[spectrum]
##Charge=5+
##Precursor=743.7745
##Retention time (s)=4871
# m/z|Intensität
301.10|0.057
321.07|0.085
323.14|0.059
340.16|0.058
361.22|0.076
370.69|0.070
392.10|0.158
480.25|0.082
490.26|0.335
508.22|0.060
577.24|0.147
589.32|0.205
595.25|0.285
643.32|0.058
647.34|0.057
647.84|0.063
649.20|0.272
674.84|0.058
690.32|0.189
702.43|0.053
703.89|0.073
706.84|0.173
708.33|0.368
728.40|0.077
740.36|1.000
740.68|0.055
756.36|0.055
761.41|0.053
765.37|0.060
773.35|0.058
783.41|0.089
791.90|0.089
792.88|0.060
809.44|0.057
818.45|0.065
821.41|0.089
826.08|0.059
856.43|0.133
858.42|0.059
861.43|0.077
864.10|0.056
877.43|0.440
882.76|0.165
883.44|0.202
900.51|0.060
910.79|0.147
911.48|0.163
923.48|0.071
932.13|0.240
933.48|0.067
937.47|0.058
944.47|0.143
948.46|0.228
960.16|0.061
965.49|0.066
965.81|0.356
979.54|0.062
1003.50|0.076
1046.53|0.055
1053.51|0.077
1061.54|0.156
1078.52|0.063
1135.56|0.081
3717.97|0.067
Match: GHGAGGASILTFWDARLYKMAVGFM[+15.9949]LAHPYGFTR
Probability correct: 90%
PTMs: oxidation on M25
Chemical formula: C172H252N46O43S2
Precursor error: -0.7 ppm
Share of listed intensity explained: 46%
Ions assigned:
  323.14 b4
  370.69 y6++
  480.25 y4
  508.22 b7
  577.24 b8-H2O
  595.25 b8
  643.32 y5
  690.32 b9-H2O
  706.84 y12++
  708.33 b9
  740.36 y6
  756.36 y13++
  791.90 y14++
  821.41 b10
  877.43 y7
  882.76 y22+++
  937.47 b18++
  948.46 y8
  965.49 y24+++
  1061.54 y9

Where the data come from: Organism of origin: Homo sapiens. Recorded for this sample: material: urine; method: MStern blot, Q Exactive, 75 min gradient, DDA. Protein cleavage by trypsin. MS/MS fragmentation: HCD.